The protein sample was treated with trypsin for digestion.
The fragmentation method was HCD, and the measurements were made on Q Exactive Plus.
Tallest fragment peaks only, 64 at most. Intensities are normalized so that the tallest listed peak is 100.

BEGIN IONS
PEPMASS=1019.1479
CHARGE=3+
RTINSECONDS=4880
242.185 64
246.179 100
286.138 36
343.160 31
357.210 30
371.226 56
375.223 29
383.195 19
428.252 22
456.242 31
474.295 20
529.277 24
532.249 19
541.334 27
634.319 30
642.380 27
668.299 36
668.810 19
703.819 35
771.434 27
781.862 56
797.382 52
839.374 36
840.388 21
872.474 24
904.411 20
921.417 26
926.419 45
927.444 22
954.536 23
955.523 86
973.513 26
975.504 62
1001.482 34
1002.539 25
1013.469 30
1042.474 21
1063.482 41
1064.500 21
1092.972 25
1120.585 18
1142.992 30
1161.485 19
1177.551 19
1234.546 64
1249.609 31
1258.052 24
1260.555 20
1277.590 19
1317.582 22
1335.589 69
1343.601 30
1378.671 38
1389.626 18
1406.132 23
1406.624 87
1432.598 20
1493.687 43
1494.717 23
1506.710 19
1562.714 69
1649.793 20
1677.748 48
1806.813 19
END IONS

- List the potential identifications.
  IKEGLTETTFEEDGVATGNHEYC(cam)VEVK
Posterior probability: 0.99
Other candidates: none found

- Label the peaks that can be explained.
  246.18 y_2, 375.22 y_3, 474.30 y_4, 634.32 y_5, 797.38 y_6, 926.42 y_7, 1063.48 y_8, 532.25 y_8++, 1234.55 y_10, 1335.59 y_11, 668.30 y_11++, 1406.62 y_12, 703.82 y_12++, 1562.71 y_14, 781.86 y_14++, 1677.75 y_15, 839.37 y_15++, 1806.81 y_16, 1142.99 y_20++, 1258.05 y_22++, 242.19 b_2, 371.23 b_3, 428.25 b_4, 541.33 b_5, 642.38 b_6, 771.43 b_7, 872.47 b_8, 973.51 b_9, 1120.59 b_10, 1249.61 b_11, 1378.67 b_12, 1493.69 b_13, 1649.79 b_15, 357.21 y_3-H2O, 1317.58 y_11-H2O, 1389.63 y_12-NH3, 955.52 b_9-H2O, 1013.47 p-NH3+++, 343.16 internal DGVA

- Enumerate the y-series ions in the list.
  y2, y3, y4, y5, y6, y7, y8, y10, y11, y12, y14, y15, y16, y20 and y22.